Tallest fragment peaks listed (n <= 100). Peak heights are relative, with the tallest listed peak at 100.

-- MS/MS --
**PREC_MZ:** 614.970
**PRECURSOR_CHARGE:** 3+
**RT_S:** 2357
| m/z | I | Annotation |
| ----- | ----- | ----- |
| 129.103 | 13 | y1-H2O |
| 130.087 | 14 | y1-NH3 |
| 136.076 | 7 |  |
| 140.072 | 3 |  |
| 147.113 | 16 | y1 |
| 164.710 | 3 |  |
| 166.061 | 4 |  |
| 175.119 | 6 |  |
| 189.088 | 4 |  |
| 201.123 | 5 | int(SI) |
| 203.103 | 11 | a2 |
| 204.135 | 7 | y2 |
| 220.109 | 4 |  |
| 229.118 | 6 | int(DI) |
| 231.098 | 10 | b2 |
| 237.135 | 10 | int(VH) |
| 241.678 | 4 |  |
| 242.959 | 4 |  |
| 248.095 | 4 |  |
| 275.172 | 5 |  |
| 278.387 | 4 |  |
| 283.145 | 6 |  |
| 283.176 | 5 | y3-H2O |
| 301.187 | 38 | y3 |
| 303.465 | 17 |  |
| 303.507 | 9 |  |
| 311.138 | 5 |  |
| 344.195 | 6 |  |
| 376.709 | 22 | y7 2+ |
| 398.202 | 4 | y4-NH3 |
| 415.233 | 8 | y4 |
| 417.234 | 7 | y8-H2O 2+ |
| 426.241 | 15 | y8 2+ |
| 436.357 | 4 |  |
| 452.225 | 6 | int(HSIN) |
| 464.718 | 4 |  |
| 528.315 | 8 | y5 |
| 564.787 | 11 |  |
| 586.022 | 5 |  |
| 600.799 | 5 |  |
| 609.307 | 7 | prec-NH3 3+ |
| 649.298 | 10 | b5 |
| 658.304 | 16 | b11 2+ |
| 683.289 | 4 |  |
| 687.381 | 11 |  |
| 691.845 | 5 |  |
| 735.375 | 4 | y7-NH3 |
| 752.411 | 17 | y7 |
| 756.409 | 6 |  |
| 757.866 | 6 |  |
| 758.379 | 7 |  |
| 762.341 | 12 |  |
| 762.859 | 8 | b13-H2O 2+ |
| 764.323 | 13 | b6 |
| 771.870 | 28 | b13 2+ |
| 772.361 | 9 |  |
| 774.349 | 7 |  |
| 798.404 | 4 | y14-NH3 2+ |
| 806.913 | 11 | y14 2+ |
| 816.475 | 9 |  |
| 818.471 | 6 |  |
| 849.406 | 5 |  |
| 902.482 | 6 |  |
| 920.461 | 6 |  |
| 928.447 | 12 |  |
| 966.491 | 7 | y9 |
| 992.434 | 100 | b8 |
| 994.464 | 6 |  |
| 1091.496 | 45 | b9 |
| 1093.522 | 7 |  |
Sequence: TEFDRDIDVHSINPGK (confidence 0.99)
PTMs: none
Elemental formula: C79H123N23O28
Monoisotopic mass: 1841.8908 Da
Intensity explained: 66%
Bonds covered: 11 of 15
Measured neutral mass: 1841.888 Da

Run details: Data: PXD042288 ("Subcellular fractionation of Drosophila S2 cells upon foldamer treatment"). Taxon: Drosophila melanogaster. Sample details: material: cultured cells; medium: Schneider's Drosophila medium; time: 48 h. Proteins were cut into peptides with trypsin. How were the spectra acquired? On Q Exactive HF, using HCD.